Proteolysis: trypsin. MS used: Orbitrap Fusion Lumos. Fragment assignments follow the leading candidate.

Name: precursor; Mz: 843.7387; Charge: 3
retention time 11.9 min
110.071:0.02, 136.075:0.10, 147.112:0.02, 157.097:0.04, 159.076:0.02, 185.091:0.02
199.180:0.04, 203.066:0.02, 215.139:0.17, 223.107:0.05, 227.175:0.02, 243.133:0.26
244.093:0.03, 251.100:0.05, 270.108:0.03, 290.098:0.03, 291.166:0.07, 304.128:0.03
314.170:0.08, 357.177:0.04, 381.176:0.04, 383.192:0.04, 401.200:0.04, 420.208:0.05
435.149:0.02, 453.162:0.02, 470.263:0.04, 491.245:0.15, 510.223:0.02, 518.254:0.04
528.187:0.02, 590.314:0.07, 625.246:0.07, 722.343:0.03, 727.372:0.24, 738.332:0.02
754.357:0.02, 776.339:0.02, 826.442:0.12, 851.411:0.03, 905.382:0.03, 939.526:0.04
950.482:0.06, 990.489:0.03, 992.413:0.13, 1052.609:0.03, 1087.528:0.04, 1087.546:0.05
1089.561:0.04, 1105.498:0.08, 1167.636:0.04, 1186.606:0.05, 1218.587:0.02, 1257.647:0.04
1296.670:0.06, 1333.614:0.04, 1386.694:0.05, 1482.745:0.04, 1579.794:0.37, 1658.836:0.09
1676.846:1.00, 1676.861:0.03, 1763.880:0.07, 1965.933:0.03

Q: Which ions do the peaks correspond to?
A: 147.11 = y(1) | 291.17 = y(3) | 420.21 = y(4) | 491.25 = y(5) | 590.31 = y(6) | 727.37 = y(7) | 826.44 = y(8) | 939.53 = y(9) | 470.26 = y(9)(2+) | 1052.61 = y(10) | 1167.64 = y(11) | 1296.67 = y(12) | 1482.75 = y(14) | 1579.79 = y(15) | 1676.85 = y(16) | 1763.88 = y(17) | 1965.93 = y(19) | 243.13 = b(2) | 314.17 = b(3) | 401.20 = b(4) | 1658.84 = y(16)-18 | 383.19 = b(4)-18 | 215.14 = a(2) | 157.10 = int SP-28 | 159.08 = int AS | 185.09 = int SP | 199.18 = int LL-28 | 203.07 = int SD | 223.11 = int SY-28 | 227.18 = int LL | 251.10 = int SY | 290.10 = int SDS | 357.18 = int VAEG | 381.18 = int PPGE | 453.16 = int SYSD | 625.25 = int PPGEED | 110.07 = imm. H | 136.08 = imm. Y

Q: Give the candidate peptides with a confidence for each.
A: LEASYSDSPPGEEDLLVHVAEGSK - confident, 99%

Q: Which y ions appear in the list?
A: y1, y3, y4, y5, y6, y7, y8, y9, y10, y11, y12, y14, y15, y16, y17 and y19.